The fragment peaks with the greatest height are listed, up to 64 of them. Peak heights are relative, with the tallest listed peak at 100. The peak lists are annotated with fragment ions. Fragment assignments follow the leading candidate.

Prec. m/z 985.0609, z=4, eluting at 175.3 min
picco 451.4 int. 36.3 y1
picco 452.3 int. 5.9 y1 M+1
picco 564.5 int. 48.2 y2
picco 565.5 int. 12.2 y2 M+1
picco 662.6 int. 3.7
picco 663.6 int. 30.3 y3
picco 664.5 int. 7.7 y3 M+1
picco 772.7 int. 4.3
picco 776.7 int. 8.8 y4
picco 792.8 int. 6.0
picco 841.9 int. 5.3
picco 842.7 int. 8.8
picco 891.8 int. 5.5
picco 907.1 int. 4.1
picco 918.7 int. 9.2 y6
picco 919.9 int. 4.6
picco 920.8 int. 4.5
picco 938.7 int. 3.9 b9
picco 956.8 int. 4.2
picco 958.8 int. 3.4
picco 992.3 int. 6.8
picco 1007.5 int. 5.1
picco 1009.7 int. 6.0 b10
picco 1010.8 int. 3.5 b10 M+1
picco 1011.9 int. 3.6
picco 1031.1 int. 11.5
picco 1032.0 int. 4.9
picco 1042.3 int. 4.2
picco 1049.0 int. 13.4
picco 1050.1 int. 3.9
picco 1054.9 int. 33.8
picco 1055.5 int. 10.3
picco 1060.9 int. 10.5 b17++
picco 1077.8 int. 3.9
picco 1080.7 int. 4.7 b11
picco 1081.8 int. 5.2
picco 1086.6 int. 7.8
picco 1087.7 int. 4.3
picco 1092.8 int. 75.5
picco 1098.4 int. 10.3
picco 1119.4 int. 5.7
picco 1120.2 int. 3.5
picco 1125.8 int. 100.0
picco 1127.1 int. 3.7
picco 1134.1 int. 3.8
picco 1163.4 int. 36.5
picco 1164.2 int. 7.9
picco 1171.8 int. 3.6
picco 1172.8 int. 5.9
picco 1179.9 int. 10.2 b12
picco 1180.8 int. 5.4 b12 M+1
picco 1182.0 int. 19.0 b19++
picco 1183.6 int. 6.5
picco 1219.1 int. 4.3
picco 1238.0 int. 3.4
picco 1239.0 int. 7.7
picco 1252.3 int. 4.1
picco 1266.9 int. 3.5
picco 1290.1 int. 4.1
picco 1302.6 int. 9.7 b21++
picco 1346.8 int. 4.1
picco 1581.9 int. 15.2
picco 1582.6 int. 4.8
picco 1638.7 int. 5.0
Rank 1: VADNLAIQLAAVTEDK(tmtpro)YEILQSVDDAAIVIK(tmtpro) (90%)
Formula: C164[13C]14H296N38[15N]4O56
Cleavages seen: 12 of 30
Organism: Homo sapiens
Neutral mass: 3936.214 Da
Order taken from the database: V1-L9, T13-Y17, E18-I19, L20-Q21, S22-D25

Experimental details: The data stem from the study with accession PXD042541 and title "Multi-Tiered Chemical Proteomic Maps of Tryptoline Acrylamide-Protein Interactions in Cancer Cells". This sample is of Homo sapiens origin. Digest: trypsin. Fragmented using CID. Fragment m/z values are accurate only to about 0.5.